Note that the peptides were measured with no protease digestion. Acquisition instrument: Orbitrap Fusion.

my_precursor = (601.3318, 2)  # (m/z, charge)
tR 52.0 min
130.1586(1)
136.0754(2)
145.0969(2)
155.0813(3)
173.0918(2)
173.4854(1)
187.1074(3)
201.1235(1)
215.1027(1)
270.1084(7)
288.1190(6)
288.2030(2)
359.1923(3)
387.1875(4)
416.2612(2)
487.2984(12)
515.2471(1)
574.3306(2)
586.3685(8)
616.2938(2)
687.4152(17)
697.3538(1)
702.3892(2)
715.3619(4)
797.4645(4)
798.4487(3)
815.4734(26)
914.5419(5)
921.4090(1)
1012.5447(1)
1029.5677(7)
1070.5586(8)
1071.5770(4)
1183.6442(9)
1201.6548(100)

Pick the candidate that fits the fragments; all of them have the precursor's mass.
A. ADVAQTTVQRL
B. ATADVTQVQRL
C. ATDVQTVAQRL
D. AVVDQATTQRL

Option: C; peptide: ATDVQTVAQRL. Matched b and y ions: 3 for A, 5 for B, 15 for C and 3 for D.

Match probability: 0.99
Fragment assignments: [(145.0969, "a2"), (155.0813, "b2-H2O"), (173.0918, "b2"), (187.1074, "internal-DV-CO"), (201.1235, "internal-TV"), (215.1027, "internal-DV"), (270.1084, "b3-H2O"), (288.1190, "b3"), (288.2030, "y2"), (359.1923, "a4"), (387.1875, "b4"), (416.2612, "y3"), (487.2984, "y4"), (515.2471, "b5"), (586.3685, "y5"), (616.2938, "b6"), (687.4152, "y6"), (697.3538, "b7-H2O"), (715.3619, "b7"), (797.4645, "y7-H2O"), (798.4487, "y7-NH3"), (815.4734, "y7"), (914.5419, "y8"), (1012.5447, "y9-NH3"), (1029.5677, "y9"), (1070.5586, "b10"), (1201.6548, "precursor")]